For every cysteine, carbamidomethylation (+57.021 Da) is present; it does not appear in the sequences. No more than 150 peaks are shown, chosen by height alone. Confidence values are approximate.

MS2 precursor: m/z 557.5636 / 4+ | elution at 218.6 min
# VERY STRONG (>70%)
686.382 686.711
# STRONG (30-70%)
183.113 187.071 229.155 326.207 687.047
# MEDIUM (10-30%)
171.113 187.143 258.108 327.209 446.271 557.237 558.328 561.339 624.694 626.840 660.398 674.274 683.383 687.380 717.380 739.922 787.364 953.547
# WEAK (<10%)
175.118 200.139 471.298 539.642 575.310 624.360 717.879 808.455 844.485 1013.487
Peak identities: 175.12 is y1; 561.34 is y5; 660.40 is y6; 626.84 is y12 2+; 683.38 is y13 2+; 739.92 is y14 2+; 808.46 is y15 2+; 624.36 is y18 3+; 686.38 is y20 3+; 171.11 is b2; 200.14 is a3; 187.07 is internal-GE; 258.11 is internal-GEA; 686.71 is y20 3+ isotope; 687.05 is y20 3+ 2nd isotope; 687.38 is y20 3+ 3rd isotope
Suggested sequence: GIGEAIAHLLAQQGAHVIVSSR
Certainty: probable, 90%
Molecular formula: C97H163N31O29 | Theoretical neutral mass: 2226.2233 Da | Error: +0.9 ppm | Bond coverage: 9 of 21 | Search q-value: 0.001 | Organism: Pseudomonas putida | Measured neutral mass: 2226.225 Da | Stretches of unproven order: G1-I2, G3-E4, A5-A7, A11-H16, I18-S21

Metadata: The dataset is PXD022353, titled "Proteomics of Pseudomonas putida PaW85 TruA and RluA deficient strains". The biological source of the sample is Pseudomonas putida KT2440. Experimental condition: strain: PaW85 (KT2440 isogenic); material: whole cells; genotype: wild type; medium: M9 glucose + casamino acids; time: mid-log phase. Digestion enzyme: trypsin. The spectra were recorded on LTQ Orbitrap XL.